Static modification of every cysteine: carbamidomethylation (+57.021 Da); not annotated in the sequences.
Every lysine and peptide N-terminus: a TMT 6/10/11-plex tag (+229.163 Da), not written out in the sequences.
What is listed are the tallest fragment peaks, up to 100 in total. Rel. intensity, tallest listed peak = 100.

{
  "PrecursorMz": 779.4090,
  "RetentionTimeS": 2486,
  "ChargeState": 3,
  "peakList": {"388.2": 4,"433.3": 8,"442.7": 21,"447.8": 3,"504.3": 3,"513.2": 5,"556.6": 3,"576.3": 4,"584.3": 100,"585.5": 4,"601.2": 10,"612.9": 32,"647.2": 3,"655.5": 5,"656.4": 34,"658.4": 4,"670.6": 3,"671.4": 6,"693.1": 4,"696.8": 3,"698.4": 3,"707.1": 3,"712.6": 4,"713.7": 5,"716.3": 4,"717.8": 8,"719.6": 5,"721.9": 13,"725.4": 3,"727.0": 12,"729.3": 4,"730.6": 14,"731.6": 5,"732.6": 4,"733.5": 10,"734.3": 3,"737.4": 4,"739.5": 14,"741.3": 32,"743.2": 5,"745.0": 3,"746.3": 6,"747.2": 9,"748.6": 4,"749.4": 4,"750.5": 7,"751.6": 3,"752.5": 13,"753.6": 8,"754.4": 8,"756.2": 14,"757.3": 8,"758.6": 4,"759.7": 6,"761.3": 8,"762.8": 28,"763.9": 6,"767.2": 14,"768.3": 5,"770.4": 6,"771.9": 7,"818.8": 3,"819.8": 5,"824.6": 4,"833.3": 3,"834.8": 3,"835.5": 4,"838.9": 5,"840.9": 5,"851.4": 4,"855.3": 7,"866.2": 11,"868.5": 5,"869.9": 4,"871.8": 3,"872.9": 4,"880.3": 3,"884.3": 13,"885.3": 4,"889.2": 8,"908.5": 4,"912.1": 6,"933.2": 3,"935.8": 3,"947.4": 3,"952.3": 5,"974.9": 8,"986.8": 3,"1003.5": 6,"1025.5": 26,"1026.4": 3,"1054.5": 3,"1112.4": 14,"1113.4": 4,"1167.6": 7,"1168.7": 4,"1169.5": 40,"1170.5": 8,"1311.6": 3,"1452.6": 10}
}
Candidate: TGPP[+15.9949]GP[+15.9949]SGISGP[+15.9949]P[+15.9949]GP[+15.9949]P[+15.9949]GPAGK, 40%; or TGP[+15.9949]P[+15.9949]GPSGISGP[+15.9949]P[+15.9949]GP[+15.9949]P[+15.9949]GPAGK, 35%; or another sequence or form, 25%
The fragments leave the site open.
Observed mass: 2335.205 Da
Labelled peaks (best match):
388.2: b2
442.7: y7^2+
504.3: y3
584.3: y10^2+
601.2: y4
612.9: y11^2+
656.4: y12^2+
658.4: y5
717.8: b14-18^2+
727.0: b14^2+
741.3: y14^2+
754.4: y6-17
855.3: b7
869.9: y17^2+
884.3: y7 or a8
974.9: y19^2+
1003.5: y20^2+
1025.5: b9
1026.4: b9 iso1
1054.5: y9
1112.4: b10
1113.4: b10 iso1
1167.6: y10
1168.7: y10 iso1
1169.5: b11
1170.5: b11 iso1
1311.6: y12
1452.6: b14

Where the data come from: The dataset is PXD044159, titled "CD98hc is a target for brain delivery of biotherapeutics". The material is from Homo sapiens. The enzyme used for digestion was trypsin. Spectra from Orbitrap Fusion, fragmentation method CID. Fragments were measured at unit resolution, so match them within 0.5 m/z.